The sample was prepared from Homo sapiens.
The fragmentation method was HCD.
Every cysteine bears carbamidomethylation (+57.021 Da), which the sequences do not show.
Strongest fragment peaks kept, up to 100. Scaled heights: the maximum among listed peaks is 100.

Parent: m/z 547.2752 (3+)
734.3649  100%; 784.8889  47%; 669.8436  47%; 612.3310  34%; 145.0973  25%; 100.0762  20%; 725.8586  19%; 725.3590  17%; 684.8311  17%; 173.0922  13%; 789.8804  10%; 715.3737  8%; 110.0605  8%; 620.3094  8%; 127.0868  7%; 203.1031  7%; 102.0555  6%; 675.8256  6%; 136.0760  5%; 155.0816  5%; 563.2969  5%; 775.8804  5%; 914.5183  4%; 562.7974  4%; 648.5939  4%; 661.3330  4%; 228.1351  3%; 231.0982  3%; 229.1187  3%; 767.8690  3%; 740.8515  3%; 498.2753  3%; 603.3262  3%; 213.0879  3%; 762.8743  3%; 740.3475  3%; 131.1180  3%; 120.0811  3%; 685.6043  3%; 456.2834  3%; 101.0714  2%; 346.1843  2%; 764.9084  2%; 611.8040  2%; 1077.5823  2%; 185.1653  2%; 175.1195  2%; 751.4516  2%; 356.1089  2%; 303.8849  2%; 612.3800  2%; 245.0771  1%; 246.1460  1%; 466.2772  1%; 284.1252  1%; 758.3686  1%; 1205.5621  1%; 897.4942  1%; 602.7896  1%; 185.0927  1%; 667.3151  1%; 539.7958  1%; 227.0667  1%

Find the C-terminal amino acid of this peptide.
The residue is valine (V).

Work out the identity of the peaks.
mz,ion
246.15,y2 +QV
456.28,y4 +PL
612.38,y5 +R
466.28,y7²⁺ +YR
612.33,y9²⁺ +EY
669.84,y10²⁺ +D
734.36,y11²⁺ +E
784.89,y12²⁺ +T
173.09,b2 +AT
100.08,y1-H2O
228.14,y2-H2O
229.12,y2-NH3
751.45,y6-NH3
914.52,y7-NH3
1077.58,y8-NH3
603.33,y9-H2O²⁺
661.33,y10-NH3²⁺
725.36,y11-H2O²⁺
725.86,y11-NH3²⁺
775.88,y12-H2O²⁺
155.08,b2-H2O
284.13,b3-H2O
145.10,a2
203.10,internal TE-CO
213.09,internal TE-H2O
227.07,internal ED-H2O
231.10,internal TE
245.08,internal ED
101.07,imm Q
102.06,imm E
136.08,imm Y

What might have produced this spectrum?
ATEDEYYRRPLQV (99%)

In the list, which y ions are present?
y2, y4, y5, y7, y9, y10, y11 and y12.

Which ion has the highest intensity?
The identity of the m/z 734.3649 peak is y11²⁺: the last 11 residues (EDEYYRRPLQV), charge 2+.

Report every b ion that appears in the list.
b2.

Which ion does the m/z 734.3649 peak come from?
The signal at m/z 734.3649 is annotated y11²⁺: the last 11 residues (EDEYYRRPLQV), charge 2+.